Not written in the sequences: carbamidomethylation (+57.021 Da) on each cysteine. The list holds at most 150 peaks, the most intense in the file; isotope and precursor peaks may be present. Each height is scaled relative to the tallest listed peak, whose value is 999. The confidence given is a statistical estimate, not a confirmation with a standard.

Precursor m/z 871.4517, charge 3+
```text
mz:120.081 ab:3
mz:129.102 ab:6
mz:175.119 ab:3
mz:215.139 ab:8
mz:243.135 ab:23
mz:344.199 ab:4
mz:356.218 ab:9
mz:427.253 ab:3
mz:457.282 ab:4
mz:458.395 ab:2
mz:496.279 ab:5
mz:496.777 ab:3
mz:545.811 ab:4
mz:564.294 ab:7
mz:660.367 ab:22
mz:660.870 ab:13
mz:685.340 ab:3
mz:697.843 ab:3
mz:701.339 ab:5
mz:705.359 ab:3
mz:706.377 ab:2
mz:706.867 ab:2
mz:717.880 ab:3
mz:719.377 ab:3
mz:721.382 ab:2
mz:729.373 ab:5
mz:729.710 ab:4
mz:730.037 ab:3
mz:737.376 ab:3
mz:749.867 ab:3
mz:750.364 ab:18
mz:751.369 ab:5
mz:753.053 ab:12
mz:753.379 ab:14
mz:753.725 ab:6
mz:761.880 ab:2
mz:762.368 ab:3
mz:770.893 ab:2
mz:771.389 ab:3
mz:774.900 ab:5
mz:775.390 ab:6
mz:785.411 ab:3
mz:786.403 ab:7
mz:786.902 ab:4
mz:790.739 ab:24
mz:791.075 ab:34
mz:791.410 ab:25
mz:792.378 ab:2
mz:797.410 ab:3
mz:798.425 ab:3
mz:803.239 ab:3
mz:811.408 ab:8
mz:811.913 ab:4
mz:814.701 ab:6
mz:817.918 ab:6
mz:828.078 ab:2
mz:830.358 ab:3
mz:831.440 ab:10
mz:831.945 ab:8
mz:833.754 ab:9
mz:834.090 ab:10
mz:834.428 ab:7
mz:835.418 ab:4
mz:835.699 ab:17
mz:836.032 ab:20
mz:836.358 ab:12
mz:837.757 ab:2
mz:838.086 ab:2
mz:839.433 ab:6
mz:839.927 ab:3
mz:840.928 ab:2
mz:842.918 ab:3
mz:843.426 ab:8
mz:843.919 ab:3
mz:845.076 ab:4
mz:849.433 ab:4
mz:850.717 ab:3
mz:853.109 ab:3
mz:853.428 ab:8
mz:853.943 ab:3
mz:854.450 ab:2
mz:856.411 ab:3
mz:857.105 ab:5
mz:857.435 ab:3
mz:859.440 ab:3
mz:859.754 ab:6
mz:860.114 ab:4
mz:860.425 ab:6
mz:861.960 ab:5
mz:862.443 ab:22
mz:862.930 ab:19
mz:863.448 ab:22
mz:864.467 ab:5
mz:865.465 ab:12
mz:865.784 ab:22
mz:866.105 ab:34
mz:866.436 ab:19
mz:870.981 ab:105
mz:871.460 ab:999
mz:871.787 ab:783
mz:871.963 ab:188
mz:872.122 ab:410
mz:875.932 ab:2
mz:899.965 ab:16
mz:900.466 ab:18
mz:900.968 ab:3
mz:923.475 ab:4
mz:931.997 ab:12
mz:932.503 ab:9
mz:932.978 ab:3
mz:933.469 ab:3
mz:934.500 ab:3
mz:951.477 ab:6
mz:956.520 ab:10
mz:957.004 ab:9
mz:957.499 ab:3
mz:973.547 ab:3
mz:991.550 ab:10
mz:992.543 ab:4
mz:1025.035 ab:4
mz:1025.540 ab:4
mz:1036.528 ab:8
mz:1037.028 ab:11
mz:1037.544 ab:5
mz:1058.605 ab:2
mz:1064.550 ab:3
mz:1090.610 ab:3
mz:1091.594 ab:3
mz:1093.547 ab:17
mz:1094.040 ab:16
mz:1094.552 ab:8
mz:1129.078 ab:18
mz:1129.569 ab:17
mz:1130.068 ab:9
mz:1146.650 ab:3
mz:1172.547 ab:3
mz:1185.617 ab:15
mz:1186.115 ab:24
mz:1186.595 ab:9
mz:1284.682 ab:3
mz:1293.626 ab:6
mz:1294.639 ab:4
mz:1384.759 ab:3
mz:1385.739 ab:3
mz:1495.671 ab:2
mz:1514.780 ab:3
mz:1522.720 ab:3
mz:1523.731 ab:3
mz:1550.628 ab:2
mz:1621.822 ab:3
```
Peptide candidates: {"IEIANCLHLNDTQVKIWFQNR": 0.99}
Molecular formula: C116H182N34O33S
Matched intensity: 16%
Bonds covered: 18 of 20
Observed mass: 2611.333 Da
Annotation: F immonium (120.081), y1 (175.119), a2 (215.139), b2 (243.135), b3 (356.218), b4 (427.253), y7^2 (496.279), y7^2 13C (496.777), y8^2 (545.811), y4 (564.294), y10^2 (660.367), y10^2 13C (660.870), b12^2 (697.843), b6 (701.339), y11^2 (717.880), y5 (750.364), y5 13C (751.369), y18^3 (753.053), b13^2 (761.880), y12^2 (774.900), y19^3 (790.739), y19^3 13C (791.075), y19^3 13C2 (791.410), b14^2 (811.408), b14^2 13C (811.913), y13^2 (831.440), y13^2 13C (831.945), y20^3 (833.754), y20^3 13C (834.090), y20^3 13C2 (834.428), y6 (863.448), precursor-H2O^3 (865.465), precursor-NH3^3 (865.784), y14^2 (899.965), y14^2 13C (900.466), y14^2 13C2 (900.968), b16-NH3^2 (923.475), b16^2 (931.997), b16^2 13C (932.503), b8 (951.477), y15^2 (956.520), y7 (991.550), b17^2 (1025.035), b17^2 13C (1025.540), y16^2 (1036.528), y16^2 13C (1037.028), b9 (1064.550), y8 (1090.610), y17^2 (1093.547), y17^2 13C (1094.040), y18^2 (1129.078), y19^2 (1185.617), y19^2 13C (1186.115), b11 (1293.626), b11 13C (1294.639), b13 (1522.720), b13 13C (1523.731), b14 (1621.822)

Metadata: Experimental condition: run type: standard. Dissociation method: HCD. The peptides are synthetic standards.